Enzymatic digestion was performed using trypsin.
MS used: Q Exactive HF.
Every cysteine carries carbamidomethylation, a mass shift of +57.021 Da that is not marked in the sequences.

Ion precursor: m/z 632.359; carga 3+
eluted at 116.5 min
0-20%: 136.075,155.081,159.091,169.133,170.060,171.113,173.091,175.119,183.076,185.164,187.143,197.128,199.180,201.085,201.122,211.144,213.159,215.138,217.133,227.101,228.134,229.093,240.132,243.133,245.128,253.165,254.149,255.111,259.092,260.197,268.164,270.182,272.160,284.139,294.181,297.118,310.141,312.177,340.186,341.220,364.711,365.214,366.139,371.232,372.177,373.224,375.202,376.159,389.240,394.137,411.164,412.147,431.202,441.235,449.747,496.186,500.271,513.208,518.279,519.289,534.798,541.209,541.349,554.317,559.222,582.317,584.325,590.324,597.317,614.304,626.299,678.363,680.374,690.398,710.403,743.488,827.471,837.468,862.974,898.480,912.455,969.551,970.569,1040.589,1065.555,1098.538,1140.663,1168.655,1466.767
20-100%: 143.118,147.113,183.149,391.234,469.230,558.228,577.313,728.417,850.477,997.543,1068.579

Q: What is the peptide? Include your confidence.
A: GITLRPPDFAVPLEELK (confident)

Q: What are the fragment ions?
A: 147.113 y1; 260.197 y2; 389.240 y3; 518.279 y4; 728.417 y6; 364.711 y6^2; 862.974 y15^2; 171.113 b2; 272.160 b3; 541.349 b5; 850.477 b8; 997.543 b9; 1068.579 b10; 534.798 b10^2; 584.325 b11^2; 371.232 y3-H2O; 500.271 y4-H2O; 710.403 y6-H2O; 254.149 b3-H2O; 143.118 a2; 969.551 a9; 1040.589 a10; 268.164 AVP internal; 310.141 PPD internal; 340.186 PLE internal; 372.177 LEE internal; 469.230 PLEE internal
Another precursor seems to contribute: EANNFLWPFK, charge 2, m/z 633.32; its peaks: 201.085 b2; 294.181 y2; 391.234 y3; 577.313 y4; 690.398 y5; 837.468 y6; 1065.555 y8